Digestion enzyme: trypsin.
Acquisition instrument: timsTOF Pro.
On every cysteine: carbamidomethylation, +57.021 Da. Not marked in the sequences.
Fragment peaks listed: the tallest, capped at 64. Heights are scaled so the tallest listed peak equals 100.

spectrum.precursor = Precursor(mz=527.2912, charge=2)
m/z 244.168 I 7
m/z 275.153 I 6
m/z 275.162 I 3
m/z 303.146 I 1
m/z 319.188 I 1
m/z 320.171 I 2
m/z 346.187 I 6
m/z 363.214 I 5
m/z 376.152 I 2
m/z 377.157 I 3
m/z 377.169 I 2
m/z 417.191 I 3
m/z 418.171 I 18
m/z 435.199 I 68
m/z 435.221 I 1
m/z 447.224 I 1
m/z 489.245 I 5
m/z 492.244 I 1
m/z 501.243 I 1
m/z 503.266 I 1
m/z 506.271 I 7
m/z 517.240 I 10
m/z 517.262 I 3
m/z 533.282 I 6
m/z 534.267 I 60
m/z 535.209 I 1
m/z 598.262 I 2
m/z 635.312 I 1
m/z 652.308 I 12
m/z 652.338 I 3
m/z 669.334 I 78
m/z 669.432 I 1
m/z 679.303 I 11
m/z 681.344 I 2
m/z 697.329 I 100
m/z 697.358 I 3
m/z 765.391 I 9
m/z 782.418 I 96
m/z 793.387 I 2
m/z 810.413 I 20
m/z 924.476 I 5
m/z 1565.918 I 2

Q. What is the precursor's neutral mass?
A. Mass (neutral) 1052.568 Da, computed as (m/z − 1.00728) × 2.

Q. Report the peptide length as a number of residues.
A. Its length is 8 residues.

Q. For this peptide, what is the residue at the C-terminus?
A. Lysine (K).

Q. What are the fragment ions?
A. 244.168: y2; 320.171: b2; 435.199: b3; 534.267: b4; 697.329: b5; 810.413: b6; 303.146: b2-NH3; 417.191: b3-H2O; 418.171: b3-NH3; 517.240: b4-NH3; 793.387: b6-NH3; 506.271: a4; 669.334: a5; 782.418: a6

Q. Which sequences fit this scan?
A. RYDVYIPK
Certainty: 0.99

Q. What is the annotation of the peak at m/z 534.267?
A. That's b4 at m/z 534.267, in other words the first 4 residues (RYDV), charge 1+.

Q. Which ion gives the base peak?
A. The peak at m/z 697.329 is b5: the first 5 residues (RYDVY), charge 1+.